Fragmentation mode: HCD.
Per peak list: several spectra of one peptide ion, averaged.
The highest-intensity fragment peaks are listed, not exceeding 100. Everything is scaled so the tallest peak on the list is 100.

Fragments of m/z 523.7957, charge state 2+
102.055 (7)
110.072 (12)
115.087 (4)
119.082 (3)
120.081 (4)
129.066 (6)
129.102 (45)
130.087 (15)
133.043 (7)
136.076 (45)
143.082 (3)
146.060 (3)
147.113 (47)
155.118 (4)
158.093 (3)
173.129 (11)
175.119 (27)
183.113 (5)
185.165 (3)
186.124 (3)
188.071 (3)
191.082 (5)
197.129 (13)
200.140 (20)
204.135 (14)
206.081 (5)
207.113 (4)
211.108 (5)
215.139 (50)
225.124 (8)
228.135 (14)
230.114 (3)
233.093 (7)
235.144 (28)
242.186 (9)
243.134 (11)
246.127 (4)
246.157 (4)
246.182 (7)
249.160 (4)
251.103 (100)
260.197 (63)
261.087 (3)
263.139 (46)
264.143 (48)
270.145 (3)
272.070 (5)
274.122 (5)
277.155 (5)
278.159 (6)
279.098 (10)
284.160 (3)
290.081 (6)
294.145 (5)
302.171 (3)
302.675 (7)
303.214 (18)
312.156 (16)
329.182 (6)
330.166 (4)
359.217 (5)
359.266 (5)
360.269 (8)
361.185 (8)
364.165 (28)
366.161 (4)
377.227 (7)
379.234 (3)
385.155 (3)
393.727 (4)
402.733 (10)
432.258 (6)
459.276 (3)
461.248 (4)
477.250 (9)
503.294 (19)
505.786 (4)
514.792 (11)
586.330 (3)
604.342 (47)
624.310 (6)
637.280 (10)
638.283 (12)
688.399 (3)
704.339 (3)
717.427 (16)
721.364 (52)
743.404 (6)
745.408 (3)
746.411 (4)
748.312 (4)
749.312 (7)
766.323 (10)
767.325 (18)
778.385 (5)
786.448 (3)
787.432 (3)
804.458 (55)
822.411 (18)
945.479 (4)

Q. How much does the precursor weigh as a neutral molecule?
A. 1045.577 Da, where the mass equals 2 times (m/z − 1.00728).

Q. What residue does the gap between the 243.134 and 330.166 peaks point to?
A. The distance between the peaks is 87.032, which fits the residue mass of serine (S), 87.032.

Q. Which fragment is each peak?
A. y1+ (175.119); y2+ (303.214); y3+ (432.258); y4+ (503.294); y5+ (604.342); y5++ (302.675); y6+ (717.427); y6++ (359.217); y7+ (804.458); y7++ (402.733); y8++ (459.276); b2+ (243.134); b3+ (330.166); y1-NH3+ (158.093); y5-H2O+ (586.330); y7-H2O+ (786.448); y7-NH3+ (787.432); y7-H2O++ (393.727); b2-H2O+ (225.124); b3-H2O+ (312.156); a1+ (102.055); a2+ (215.139); a3+ (302.171); prec-H2O++ (514.792); internal AEK (329.182)

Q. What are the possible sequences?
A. ELSLTAEKR
Certainty: very high
Alternatives: none in contention

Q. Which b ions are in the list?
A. b2 and b3.

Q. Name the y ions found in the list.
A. y1, y2, y3, y4, y5, y6, y7 and y8.